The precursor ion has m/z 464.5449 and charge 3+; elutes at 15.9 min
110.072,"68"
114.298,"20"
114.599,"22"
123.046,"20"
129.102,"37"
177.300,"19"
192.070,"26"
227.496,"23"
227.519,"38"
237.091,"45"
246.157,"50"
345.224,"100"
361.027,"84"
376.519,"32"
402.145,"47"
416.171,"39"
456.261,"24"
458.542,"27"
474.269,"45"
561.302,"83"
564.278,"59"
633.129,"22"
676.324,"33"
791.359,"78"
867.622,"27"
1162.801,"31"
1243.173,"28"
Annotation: 246.157 (y2), 345.224 (y3), 474.269 (y4), 561.302 (y5), 676.324 (y6), 791.359 (y7), 564.278 (y10++), 376.519 (y10+++), 402.145 (b3), 416.171 (b7++), 456.261 (y4-H2O), 458.542 (prec-H2O+++), 110.072 (imm H)
Peptide candidates: {"M(diox)THAKDDSEVAR": 0.90}
PTMs: dioxidation on M1 | Molecular formula: C54H90N18O23S | Theoretical neutral mass: 1390.6147 Da | Precursor mass error: -1.3 ppm | Matched intensity: 61% | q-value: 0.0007 | Order not shown by the fragments: M1-T2, A4-K5, A11-R12

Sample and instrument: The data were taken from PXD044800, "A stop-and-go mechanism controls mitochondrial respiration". The origin of the sample is Saccharomyces cerevisiae. Conditions of this sample: material: mitochondria. Digestion: trypsin. Data acquired on Orbitrap Exploris 480.